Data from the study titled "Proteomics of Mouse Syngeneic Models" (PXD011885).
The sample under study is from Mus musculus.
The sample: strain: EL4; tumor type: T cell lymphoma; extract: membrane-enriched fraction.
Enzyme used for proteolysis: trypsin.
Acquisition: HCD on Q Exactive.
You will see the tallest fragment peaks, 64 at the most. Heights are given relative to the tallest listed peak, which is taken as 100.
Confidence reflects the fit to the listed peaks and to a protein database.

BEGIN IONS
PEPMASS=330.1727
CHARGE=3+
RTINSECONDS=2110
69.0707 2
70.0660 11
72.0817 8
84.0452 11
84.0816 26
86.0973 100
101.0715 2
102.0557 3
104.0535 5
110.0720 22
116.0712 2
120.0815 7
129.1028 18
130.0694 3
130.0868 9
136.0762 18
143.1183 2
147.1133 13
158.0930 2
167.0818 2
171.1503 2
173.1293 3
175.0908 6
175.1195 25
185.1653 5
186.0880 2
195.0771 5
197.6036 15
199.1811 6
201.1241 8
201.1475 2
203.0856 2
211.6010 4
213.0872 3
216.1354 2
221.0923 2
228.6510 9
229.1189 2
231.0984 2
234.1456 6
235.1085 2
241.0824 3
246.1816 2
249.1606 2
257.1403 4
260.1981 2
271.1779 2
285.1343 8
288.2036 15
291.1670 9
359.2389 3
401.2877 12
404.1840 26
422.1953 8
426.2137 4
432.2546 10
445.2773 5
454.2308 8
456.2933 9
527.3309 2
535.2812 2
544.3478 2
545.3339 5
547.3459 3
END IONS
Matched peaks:
m/z 147.1133: y1
m/z 234.1456: y2
m/z 291.1670: y3
m/z 454.2308: y4
m/z 285.1343: b2
m/z 422.1953: b3
m/z 211.6010: b3²⁺
m/z 535.2812: b4
m/z 129.1028: y1-H2O
m/z 130.0868: y1-NH3
m/z 216.1354: y2-H2O
m/z 404.1840: b3-H2O
m/z 257.1403: a2
m/z 221.0923: internal-YG
m/z 84.0816: imm(K-NH3)
m/z 86.0973: imm(L/I)
m/z 110.0720: imm(H)
m/z 120.0815: imm(F)
m/z 136.0762: imm(Y)
Interpretation: HFHLYGSK
How sure: very high
Cleavages seen: 6 of 7; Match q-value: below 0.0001; Species: Mus musculus; Observed mass: 987.496 Da